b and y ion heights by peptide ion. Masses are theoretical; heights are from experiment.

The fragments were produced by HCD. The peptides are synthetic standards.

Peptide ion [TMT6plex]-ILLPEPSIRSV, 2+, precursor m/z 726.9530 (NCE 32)
'205.118','0.03' [y2+]
'343.254','0.65' [b1+]
'361.219','0.03' [y3+]
'442.745','0.01' [y8++]
'456.338','0.71' [b2+]
'474.303','0.03' [y4+]
'569.422','0.99' [b3+]
'624.898','0.35' [b9++]
'658.388','1.00' [y6+]
'666.475','0.01' [b4+]
'668.414','0.10' [b10++]
'787.431','0.03' [y7+]
'795.518','0.71' [b5+]
'884.484','0.91' [y8+]
'979.603','0.06' [b7+]
'997.568','0.27' [y9+]
'1092.687','0.04' [b8+]
'1110.652','0.44' [y10+]

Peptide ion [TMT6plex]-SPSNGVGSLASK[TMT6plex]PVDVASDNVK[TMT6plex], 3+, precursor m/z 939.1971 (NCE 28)
'317.202','0.33' [b1+]
'589.387','0.33' [y3+]
'772.446','1.00' [b12++]
'928.020','1.00' [b15++]
'961.552','0.33' [y7+]

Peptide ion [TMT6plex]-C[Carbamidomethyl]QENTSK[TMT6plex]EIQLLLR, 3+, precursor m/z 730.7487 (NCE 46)
'175.119','1.00' [y1+]
'288.203','0.10' [y2+]
'390.201','0.49' [b1+]
'401.287','0.10' [y3+]
'514.371','0.11' [y4+]
'518.259','0.30' [b2+]
'642.430','0.11' [y5+]
'647.302','0.30' [b3+]
'653.845','0.20' [b7++]
'718.366','0.75' [b8++]
'755.514','0.31' [y6+]
'761.345','0.28' [b4+]
'774.908','0.22' [b9++]
'838.938','0.23' [b10++]
'862.393','0.19' [b5+]
'884.556','0.15' [y7+]
'949.425','0.18' [b6+]

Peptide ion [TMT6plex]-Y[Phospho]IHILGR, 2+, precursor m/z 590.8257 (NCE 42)
'175.119','1.00' [y1+]
'232.140','0.64' [y2+]
'298.187','0.03' [y5++]
'345.224','0.59' [y3+]
'418.717','0.09' [b4++]
'458.309','0.26' [y4+]
'473.200','0.70' [b1+]
'475.259','0.02' [b5++]
'586.284','0.39' [b2+]
'595.367','0.21' [y5+]
'708.452','0.12' [y6+]
'723.343','0.70' [b3+]
'836.427','0.08' [b4+]
'949.511','0.03' [b5+]

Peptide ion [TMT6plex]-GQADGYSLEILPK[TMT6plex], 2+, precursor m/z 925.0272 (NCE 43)
'287.192','0.18' [b1+]
'376.276','0.28' [y1+]
'415.250','0.28' [b2+]
'473.328','1.00' [y2+]
'486.287','0.12' [b3+]
'586.413','0.10' [y3+]
'601.314','0.54' [b4+]
'658.336','0.20' [b5+]
'699.497','0.02' [y4+]
'821.399','0.17' [b6+]
'828.539','0.01' [y5+]
'908.431','0.21' [b7+]
'1021.515','0.12' [b8+]
'1150.558','0.29' [b9+]
'1263.642','0.05' [b10+]
'1376.726','0.02' [b11+]

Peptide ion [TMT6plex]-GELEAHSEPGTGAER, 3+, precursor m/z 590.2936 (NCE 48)
'175.119','0.30' [y1+]
'287.192','0.06' [b1+]
'304.162','0.02' [y2+]
'344.175','0.01' [y7++]
'375.199','0.02' [y3+]
'416.234','0.51' [b2+]
'432.220','0.06' [y4+]
'433.732','0.06' [b6++]
'477.248','0.03' [b7++]
'529.318','0.36' [b3+]
'533.268','0.05' [y5+]
'541.769','0.01' [b8++]
'590.289','0.10' [y6+]
'658.361','1.00' [b4+]
'669.330','0.03' [b11++]
'687.342','0.48' [y7+]
'729.398','0.46' [b5+]
'816.385','0.03' [y8+]
'903.417','0.10' [y9+]

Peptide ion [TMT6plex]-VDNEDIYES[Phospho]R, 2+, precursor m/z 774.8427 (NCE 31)
'175.119','0.26' [y1+]
'329.239','0.19' [b1+]
'342.117','0.02' [y2+]
'444.266','0.40' [b2+]
'558.308','0.08' [b3+]
'687.351','0.13' [b4+]
'802.378','1.00' [b5+]
'915.462','0.28' [b6+]
'1078.525','0.14' [b7+]
'1207.568','0.08' [b8+]

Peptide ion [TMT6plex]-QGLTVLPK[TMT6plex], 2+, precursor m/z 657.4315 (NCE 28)
'358.229','0.32' [b1+]
'376.276','0.08' [y1+]
'415.250','0.11' [b2+]
'473.328','1.00' [y2+]
'528.334','0.25' [b3+]
'586.413','0.27' [y3+]
'629.382','0.24' [b4+]
'685.481','0.13' [y4+]
'728.450','0.29' [b5+]
'786.529','0.18' [y5+]
'841.534','0.41' [b6+]
'899.613','0.04' [y6+]
'956.634','0.16' [y7+]

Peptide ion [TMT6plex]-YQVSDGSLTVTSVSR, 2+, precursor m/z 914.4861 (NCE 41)
'175.119','0.63' [y1+]
'262.151','0.16' [y2+]
'361.219','0.07' [y3+]
'393.234','0.89' [b1+]
'448.251','0.16' [y4+]
'521.292','1.00' [b2+]
'549.299','0.15' [y5+]
'620.361','0.35' [b3+]
'648.367','0.10' [y6+]
'707.393','0.16' [b4+]
'749.415','0.08' [y7+]
'822.419','0.39' [b5+]
'862.499','0.06' [y8+]
'879.441','0.18' [b6+]
'966.473','0.41' [b7+]
'1006.553','0.73' [y10+]
'1079.557','0.14' [b8+]
'1121.580','0.07' [y11+]
'1180.605','0.09' [b9+]
'1208.612','0.14' [y12+]
'1279.673','0.02' [b10+]
'1307.680','0.08' [y13+]
'1435.739','0.04' [y14+]
'1653.853','0.05' [b14+]

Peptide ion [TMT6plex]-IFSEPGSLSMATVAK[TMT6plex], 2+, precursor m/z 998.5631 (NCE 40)
'343.254','1.00' [b1+]
'376.276','0.55' [y1+]
'447.313','0.47' [y2+]
'490.323','0.57' [b2+]
'546.381','0.23' [y3+]
'577.355','0.54' [b3+]
'647.429','0.23' [y4+]
'706.397','0.70' [b4+]
'718.466','0.18' [y5+]
'803.450','0.05' [b5+]
'849.507','0.10' [y6+]
'860.472','0.08' [b6+]
'936.539','0.10' [y7+]
'947.504','0.15' [b7+]
'1049.623','0.04' [y8+]
'1060.588','0.07' [b8+]
'1136.655','0.03' [y9+]
'1147.620','0.10' [b9+]
'1193.676','0.02' [y10+]
'1278.660','0.03' [b10+]
'1290.729','0.15' [y11+]
'1349.697','0.04' [b11+]
'1450.745','0.03' [b12+]

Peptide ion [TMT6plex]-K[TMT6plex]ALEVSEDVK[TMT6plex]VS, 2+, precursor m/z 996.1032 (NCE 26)
'562.376','0.11' [y3+]
'587.428','0.20' [b1+]
'658.465','0.07' [b2+]
'661.445','0.41' [y4+]
'665.885','0.06' [b8++]
'715.419','0.02' [b9++]
'771.549','0.06' [b3+]
'776.472','0.08' [y5+]
'894.048','0.64' [b10++]
'900.592','0.11' [b4+]
'943.582','1.00' [b11++]
'992.546','0.10' [y7+]
'999.660','0.09' [b5+]
'1086.692','0.02' [b6+]
'1091.615','0.09' [y8+]
'1215.735','0.05' [b7+]
'1220.657','0.06' [y9+]
'1330.762','0.24' [b8+]
'1333.741','0.05' [y10+]
'1404.778','0.11' [y11+]
'1429.830','0.04' [b9+]

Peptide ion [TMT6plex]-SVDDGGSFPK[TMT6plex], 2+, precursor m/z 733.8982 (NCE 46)
'317.202','1.00' [b1+]
'376.276','0.41' [y1+]
'416.271','0.21' [b2+]
'473.328','0.98' [y2+]
'531.298','0.55' [b3+]
'620.397','0.05' [y3+]
'646.325','0.56' [b4+]
'703.346','0.13' [b5+]
'707.429','0.02' [y4+]
'760.367','0.22' [b6+]
'821.472','0.06' [y6+]
'847.399','0.19' [b7+]
'994.468','0.02' [b8+]